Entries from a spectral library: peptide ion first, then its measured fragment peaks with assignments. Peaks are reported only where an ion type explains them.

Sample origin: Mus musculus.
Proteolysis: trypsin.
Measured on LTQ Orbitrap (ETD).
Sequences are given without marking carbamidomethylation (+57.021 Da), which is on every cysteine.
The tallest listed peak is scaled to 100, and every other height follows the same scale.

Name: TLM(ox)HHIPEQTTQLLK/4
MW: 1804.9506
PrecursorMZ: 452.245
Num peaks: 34
131.094 18 z1
147.113 7 y1
232.165 4 c2
244.178 14 z2
260.197 5 y2
327.163 4 c5^2+
357.262 19 z3
379.200 10 c3
432.231 7 c7^2+
485.320 80 z4
496.752 15 c8^2+
501.339 9 y4
516.259 22 c4
560.781 16 c9^2+
577.830 5 z10^2+
611.305 36 c10^2+
646.359 22 z11^2+
653.319 7 c5
661.829 100 c11^2+
687.415 12 z6
714.888 10 z12^2+
725.858 19 c12^2+
782.400 18 c13^2+
788.406 5 z13^2+
788.908 5 z13^2+ isotope
815.473 7 z7
838.942 62 c14^2+
844.948 13 z14^2+
944.515 7 z8
992.497 5 c8
1154.653 5 z10
1221.602 4 c10
1292.716 8 z11+H
1322.649 5 c11
Match probability: 99%

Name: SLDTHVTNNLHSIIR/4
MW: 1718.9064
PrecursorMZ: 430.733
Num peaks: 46
159.100 54 z1
175.119 9 y1
218.150 17 c2
272.184 10 z2
305.183 10 z5^2+
333.176 63 c3
361.724 5 z6^2+
385.268 23 z3
418.746 22 z7^2+
434.224 88 c4
443.224 5 c8^2+
472.299 65 z4
475.767 21 z8^2+
488.318 7 y4
500.245 6 c9^2+
526.291 32 z9^2+
539.624 11 z14^3+
539.959 13 z14^3+ isotope
575.825 77 z10^2+
609.358 7 z5
625.317 85 c11^2+
644.354 99 z11^2+
668.832 28 c12^2+
670.350 28 c6
694.878 70 z12^2+
722.442 7 z6
723.447 7 z6+H
725.375 10 c13^2+
752.391 26 z13^2+
771.398 25 c7
781.916 100 c14^2+
808.933 17 z14^2+
809.436 28 z14^2+ isotope
885.440 25 c8
951.532 11 z8+H
999.484 9 c9
1052.581 12 z9+H
1112.566 13 c10
1151.649 27 z10+H
1249.625 11 c11
1288.708 36 z11+H
1388.747 4 z12
1389.755 22 z12+H
1504.781 8 z13+H
1562.824 7 c14
1617.864 5 z14+H
Match probability: 99%

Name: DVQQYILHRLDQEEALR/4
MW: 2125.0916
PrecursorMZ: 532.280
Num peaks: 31
159.100 44 z1
175.119 6 y1
272.184 15 z2
343.221 45 z3
360.187 9 c3
472.263 54 z4
488.246 22 c4
557.292 100 z9^2+
585.822 52 c9^2+
601.306 37 z5
642.364 31 c10^2+
651.309 14 c5
682.363 17 z11^2+
729.364 44 z6
738.905 17 z12^2+
745.384 22 y6
763.906 52 c12^2+
820.437 25 z13^2+
828.428 78 c13^2+
844.391 22 z7
860.410 14 y7
884.466 10 z14^2+
884.967 13 z14^2+ isotope
892.949 52 c14^2+
928.468 15 c15^2+
957.475 27 z8
985.010 65 c16^2+
985.511 95 c16^2+ isotope
1014.536 80 c8
1114.584 34 z9+H
1640.865 7 z13+H
Match probability: 99%

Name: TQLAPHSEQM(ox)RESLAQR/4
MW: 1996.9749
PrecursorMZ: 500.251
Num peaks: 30
159.100 74 z1
246.132 12 c2-H
247.140 33 c2
287.159 33 z2
358.196 40 z3
360.224 33 c3
422.232 49 z7^2+
471.280 41 z4
495.749 35 z8^2+
558.312 62 z5
559.779 95 z9^2+
624.300 61 z10^2+
627.642 12 z16^3+
687.354 68 z6
721.346 67 c12^2+
752.405 48 c7
764.862 51 c13^2+
820.390 52 z14^2+
821.402 53 c14^2+
844.463 17 z7+H
856.923 31 c15^2+
876.932 46 z15^2+
881.447 86 c8
920.952 100 c16^2+
1009.506 39 c9
1119.557 37 z9+H
1156.541 37 c10
1248.600 20 z10+H
1641.791 11 c14
1753.859 14 z15+H
Match probability: 99%

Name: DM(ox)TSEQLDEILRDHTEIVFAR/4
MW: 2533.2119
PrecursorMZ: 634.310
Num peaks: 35
159.100 37 z1
175.119 17 y1
280.096 31 c2
377.206 29 z3
381.144 40 c3
468.176 54 c4
476.274 31 z4
589.358 21 z5
597.218 39 c5
614.321 22 z10^2+
670.863 19 z11^2+
718.400 42 z6
727.405 30 z12^2+
732.853 62 c12^2+
790.366 50 c13^2+
791.926 40 z13^2+
801.729 18 z20^3+
819.448 85 z7
858.896 100 c14^2+
909.420 50 c15^2+
953.387 29 c8
956.506 38 z8
970.011 38 z16^2+
973.942 40 c16^2+
1030.483 34 c17^2+
1034.532 52 z17^2+
1071.534 42 z9
1078.048 36 z18^2+
1080.017 34 c18^2+
1082.432 18 c9
1128.572 33 z19^2+
1153.551 27 c19^2+
1189.069 60 c20^2+
1195.512 21 c10
1308.597 16 c11
Match probability: 99%

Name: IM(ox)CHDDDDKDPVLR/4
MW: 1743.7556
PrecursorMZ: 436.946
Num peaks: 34
159.100 60 z1
175.119 15 y1
272.184 24 z2
278.153 27 c2
288.203 32 y2
356.217 29 z6^2+
371.253 7 z3
413.731 22 z7^2+
460.665 9 c7^2+
471.244 61 z8^2+
518.179 8 c8^2+
528.757 66 z9^2+
539.224 7 z13^3+
586.271 59 z10^2+
654.800 72 z11^2+
688.265 13 c11^2+
690.269 64 c5
711.426 7 z6
712.433 10 z6+H
737.800 29 c12^2+
794.342 100 c13^2+
805.296 61 c6
826.454 9 z7
827.459 9 z7+H
920.323 24 c7
941.480 9 z8
942.487 26 z8+H
1035.349 27 c8
1057.514 24 z9+H
1163.445 10 c9
1171.533 7 z10
1172.540 22 z10+H
1309.599 20 z11+H
1587.672 8 c13
Match probability: 99%